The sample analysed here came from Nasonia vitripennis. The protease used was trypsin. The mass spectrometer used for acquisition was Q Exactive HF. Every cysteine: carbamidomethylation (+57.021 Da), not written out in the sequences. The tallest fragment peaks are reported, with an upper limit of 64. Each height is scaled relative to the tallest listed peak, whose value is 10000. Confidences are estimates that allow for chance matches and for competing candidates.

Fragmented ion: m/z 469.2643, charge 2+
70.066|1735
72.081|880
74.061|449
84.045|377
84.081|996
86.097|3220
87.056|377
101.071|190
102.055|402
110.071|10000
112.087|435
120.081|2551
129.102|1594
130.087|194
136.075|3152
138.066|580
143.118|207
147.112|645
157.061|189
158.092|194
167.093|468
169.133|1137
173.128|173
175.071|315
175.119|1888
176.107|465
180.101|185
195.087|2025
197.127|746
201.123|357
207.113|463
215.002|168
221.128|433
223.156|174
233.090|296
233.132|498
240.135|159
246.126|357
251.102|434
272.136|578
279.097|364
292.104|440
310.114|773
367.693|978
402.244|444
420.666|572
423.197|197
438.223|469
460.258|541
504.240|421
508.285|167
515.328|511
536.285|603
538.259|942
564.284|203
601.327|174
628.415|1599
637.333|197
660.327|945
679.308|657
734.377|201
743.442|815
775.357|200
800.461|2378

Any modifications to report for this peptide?
No.

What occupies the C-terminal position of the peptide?
R, that is, arginine.

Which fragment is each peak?
175.12 y_1 +R | 402.24 y_3 +LN | 515.33 y_4 +L | 628.42 y_5 +L | 743.44 y_6 +D | 800.46 y_7 +G | 195.09 b_2 +HG | 310.11 b_3 +D | 423.20 b_4 +L | 536.29 b_5 +L | 158.09 y_1-NH3 | 272.14 y_2-NH3 | 292.10 b_3-H2O | 167.09 a_2 | 508.29 a_5 | 460.26 prec-H2O++ | 86.10 immonium L/I | 87.06 immonium N | 110.07 immonium H | 112.09 immonium R-NH3

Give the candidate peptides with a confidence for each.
{"HGDLLLNR": "near certain"}

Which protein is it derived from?
26S proteasome non-ATPase regulatory subunit 6 (100123673, A0A7M7LK01), residues 372 to 379.

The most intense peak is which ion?
Peak at m/z 110.071, assigned immonium H: the immonium ion of histidine.

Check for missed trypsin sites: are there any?
None present.